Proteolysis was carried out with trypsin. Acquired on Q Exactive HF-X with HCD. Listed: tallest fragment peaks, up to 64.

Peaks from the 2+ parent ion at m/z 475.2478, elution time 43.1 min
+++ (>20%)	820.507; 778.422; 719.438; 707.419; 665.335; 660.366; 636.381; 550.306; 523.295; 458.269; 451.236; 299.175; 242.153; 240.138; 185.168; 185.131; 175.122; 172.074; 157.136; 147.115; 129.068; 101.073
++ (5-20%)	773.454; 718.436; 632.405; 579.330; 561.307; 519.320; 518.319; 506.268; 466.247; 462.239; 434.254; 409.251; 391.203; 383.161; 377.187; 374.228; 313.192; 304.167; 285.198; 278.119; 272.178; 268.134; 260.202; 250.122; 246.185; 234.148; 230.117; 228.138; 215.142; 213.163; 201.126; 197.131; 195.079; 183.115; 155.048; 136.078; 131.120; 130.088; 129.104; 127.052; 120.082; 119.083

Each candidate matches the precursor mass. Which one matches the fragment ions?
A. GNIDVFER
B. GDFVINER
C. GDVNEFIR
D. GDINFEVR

A fits best. The matched b and y ions number 7 for A, 2 for B, 1 for C and 2 for D.

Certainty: near certain
Peak annotations:
120.082	imm F
155.048	b2-NH3
172.074	b2
175.122	y1
268.134	b3-NH3
304.167	y2
383.161	b4-NH3
451.236	y3
466.247	parent-H2O(2+)
550.306	y4
665.335	y5
778.422	y6
Apparently also in the isolation window: GALAINYVK (2+, m/z 474.79): b2 129.068, y1 147.115, b3 242.153, y2 246.185, b4 313.192, y3 409.251, y4 523.295, y5 636.381, y6 707.419, y7 820.507